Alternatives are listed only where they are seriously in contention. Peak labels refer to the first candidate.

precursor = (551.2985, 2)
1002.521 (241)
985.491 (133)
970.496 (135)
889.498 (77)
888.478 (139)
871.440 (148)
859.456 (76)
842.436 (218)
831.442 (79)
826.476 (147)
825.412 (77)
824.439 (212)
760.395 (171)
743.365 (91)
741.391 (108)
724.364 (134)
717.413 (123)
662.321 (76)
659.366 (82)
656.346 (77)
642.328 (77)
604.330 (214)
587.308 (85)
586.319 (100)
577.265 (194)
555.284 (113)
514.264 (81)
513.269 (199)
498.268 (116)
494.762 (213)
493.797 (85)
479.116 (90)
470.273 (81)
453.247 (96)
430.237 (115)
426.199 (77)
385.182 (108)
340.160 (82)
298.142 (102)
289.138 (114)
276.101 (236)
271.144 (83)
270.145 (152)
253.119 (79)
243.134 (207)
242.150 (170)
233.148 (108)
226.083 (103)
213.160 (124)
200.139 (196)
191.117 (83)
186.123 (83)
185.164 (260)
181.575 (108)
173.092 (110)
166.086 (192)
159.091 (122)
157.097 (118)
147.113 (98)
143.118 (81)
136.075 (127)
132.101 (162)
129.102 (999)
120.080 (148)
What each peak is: {"y1 +L": 132.101, "y5": 604.330, "y6 +L": 717.413, "y9 +GNN": 1002.521, "b2 +VG": 157.097, "b3 +N": 271.144, "b4 +N": 385.182, "b5 +L": 498.268, "b7 +KD": 741.391, "b8 +T": 842.436, "b9 +Q": 970.496, "y2-H2O": 242.150, "y2-NH3": 243.134, "y5-H2O": 586.319, "y5-NH3": 587.308, "y9-NH3": 985.491, "b7-NH3": 724.364, "b8-NH3": 825.412, "a2": 129.102, "a5": 470.273}
Call: VGNNLKDTQL - 99%
Molecular formula: C46H80N14O17 | Precursor mass error: -0.1 ppm | Share of listed intensity explained: 40% | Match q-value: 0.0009 | Protein's organism: Homo sapiens | Precursor neutral mass: 1100.582 Da

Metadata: The sample was taken from Homo sapiens. Cleaved with chymotrypsin. The measurements used Orbitrap Eclipse as the mass spectrometer and HCD for fragmentation.